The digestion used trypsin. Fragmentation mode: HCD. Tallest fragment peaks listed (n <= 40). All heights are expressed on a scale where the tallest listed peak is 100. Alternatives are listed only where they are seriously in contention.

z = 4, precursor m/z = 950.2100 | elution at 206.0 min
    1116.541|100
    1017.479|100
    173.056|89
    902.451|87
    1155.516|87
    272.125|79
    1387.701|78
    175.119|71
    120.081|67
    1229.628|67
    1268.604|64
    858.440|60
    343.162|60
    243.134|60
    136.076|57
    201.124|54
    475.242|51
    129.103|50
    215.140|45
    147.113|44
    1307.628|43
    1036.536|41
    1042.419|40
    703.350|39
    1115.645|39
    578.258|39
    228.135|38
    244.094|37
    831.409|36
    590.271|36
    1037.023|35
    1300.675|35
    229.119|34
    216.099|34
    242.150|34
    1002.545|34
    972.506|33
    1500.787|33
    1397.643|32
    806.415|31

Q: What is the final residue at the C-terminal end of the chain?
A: It is arginine (R).

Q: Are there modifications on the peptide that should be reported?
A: Yes, record carbamylation on the N-terminus.

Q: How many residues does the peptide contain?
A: 33 residues in total.

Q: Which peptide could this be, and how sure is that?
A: (+43.01)-EVAETSMHNLLETDIEQVSQLSALVDAQLDYHR
Assignment confidence: high
Competing matches: n/a

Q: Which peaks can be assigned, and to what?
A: 136.076 (Y immonium), 173.056 (b1), 175.119 (y1), 201.124 (internal LS), 215.140 (internal LE-28), 216.099 (internal SQ), 228.135 (internal NL), 229.119 (internal DI), 242.150 (internal QL), 243.134 (internal LE), 272.125 (b2), 343.162 (b3), 475.242 (y3), 578.258 (b10(2+)), 590.271 (y4), 703.350 (y5), 806.415 (y14-17(2+)), 831.409 (y6), 858.440 (y15(2+)), 902.451 (y7), 1017.479 (y8), 1036.536 (y18(2+)), 1042.419 (b9), 1116.541 (y9), 1155.516 (b10), 1229.628 (y10), 1268.604 (b11), 1300.675 (y11), 1387.701 (y12), 1397.643 (b12), 1500.787 (y13)

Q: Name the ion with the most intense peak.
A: For m/z 1116.541, the assignment is y9: the last 9 residues (VDAQLDYHR), charge 1+.

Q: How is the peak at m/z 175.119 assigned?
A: The peak at m/z 175.119 is y1: the last residue (R), charge 1+.

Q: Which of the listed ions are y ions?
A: y1, y3, y4, y5, y6, y7, y8, y9, y10, y11, y12, y13, y15 and y18.